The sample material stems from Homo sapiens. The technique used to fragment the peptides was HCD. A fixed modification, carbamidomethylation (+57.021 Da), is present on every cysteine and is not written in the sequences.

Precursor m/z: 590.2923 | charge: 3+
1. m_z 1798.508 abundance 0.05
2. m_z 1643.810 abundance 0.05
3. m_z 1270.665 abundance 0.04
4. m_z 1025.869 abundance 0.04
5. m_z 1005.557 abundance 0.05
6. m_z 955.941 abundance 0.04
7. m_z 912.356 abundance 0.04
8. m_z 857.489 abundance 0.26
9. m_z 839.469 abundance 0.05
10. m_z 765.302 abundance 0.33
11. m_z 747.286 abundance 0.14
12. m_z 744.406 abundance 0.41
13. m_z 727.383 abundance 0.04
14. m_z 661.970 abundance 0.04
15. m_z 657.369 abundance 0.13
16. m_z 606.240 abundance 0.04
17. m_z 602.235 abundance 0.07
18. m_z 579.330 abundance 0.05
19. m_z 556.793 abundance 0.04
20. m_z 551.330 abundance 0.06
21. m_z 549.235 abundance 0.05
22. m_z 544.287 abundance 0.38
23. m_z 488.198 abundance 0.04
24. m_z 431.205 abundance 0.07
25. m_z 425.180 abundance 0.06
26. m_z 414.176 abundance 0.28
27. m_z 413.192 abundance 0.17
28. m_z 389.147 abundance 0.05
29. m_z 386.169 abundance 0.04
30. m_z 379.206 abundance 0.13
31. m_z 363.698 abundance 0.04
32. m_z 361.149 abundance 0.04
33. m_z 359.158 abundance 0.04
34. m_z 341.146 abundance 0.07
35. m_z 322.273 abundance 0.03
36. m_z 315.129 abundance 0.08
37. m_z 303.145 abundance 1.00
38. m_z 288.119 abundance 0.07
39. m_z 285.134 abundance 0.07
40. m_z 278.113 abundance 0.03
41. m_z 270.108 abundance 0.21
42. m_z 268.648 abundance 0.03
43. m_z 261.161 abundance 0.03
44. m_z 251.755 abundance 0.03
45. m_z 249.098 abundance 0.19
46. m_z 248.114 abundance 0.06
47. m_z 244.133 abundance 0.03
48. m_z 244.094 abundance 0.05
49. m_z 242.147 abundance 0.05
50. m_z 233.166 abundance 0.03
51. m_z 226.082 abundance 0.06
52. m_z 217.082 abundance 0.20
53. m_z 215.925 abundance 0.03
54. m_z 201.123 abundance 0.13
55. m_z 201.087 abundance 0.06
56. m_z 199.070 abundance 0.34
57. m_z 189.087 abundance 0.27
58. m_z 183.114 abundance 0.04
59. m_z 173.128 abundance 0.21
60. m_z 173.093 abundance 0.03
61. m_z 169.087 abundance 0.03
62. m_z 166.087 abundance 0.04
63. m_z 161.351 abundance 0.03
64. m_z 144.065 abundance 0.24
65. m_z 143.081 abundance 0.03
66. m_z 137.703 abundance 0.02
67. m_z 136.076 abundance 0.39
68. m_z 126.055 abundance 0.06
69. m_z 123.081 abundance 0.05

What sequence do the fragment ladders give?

The precursor ion (m/z 590.2923, charge 3+) has a neutral mass of 1767.855 Da.

For the y series, read from the C-terminus and start from water plus a proton (19.018):
y1 166.087: +147.069 = F
y2 303.145: +137.058 = H
y3 431.205: +128.060 = Q
y4 544.287: +113.082 = L/I
y5 657.369: +113.082 = L/I
y6 744.406: +87.037 = S
y7 857.489: +113.083 = L/I
What is left from the last y ion to MH+: 911.37 = a gap, left open

The b ions, taken from the N-terminus, build up from a proton (1.007):
b2 217.082: +216.075 = maybe D + T, or E + S; order not shown
b3 288.119: +71.037 = A
b4 359.158: +71.039 = A
b5 488.198: +129.040 = E
b6 602.235: +114.037 = N
b7 765.302: +163.067 = Y
b8 912.356: +147.054 = F

These steps get as far as <gap 216.075>AAENYFLSLLQHF, leaving the gaps open. Any L could be I.

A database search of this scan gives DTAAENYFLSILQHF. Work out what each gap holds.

- DT: calculated 216.075, observed 216.075
The whole peptide comes to 1767.847 Da, against 1767.855 measured.

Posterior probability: 99%
Peak identities:
166.087	y1
303.145	y2
431.205	y3
544.287	y4
657.369	y5
744.406	y6
857.489	y7
217.082	b2
288.119	b3
359.158	b4
488.198	b5
602.235	b6
765.302	b7
912.356	b8
285.134	y2-18
413.192	y3-18
414.176	y3-17
727.383	y6-17
363.698	y6-18(2+)
839.469	y7-18
199.070	b2-18
270.108	b3-18
341.146	b4-18
747.286	b7-18
189.087	a2
143.081	AA internal
173.093	TA internal
173.128	LS-28 internal
183.114	LS-18 internal
201.087	AE internal
201.123	LS internal
226.082	EN-18 internal
233.166	FL-28 internal
242.147	LQ internal
244.094	EN internal
261.161	FL internal
278.113	NY internal
315.129	AEN internal
379.206	LQH internal
386.169	AAEN internal
425.180	NYF internal
136.076	immonium Y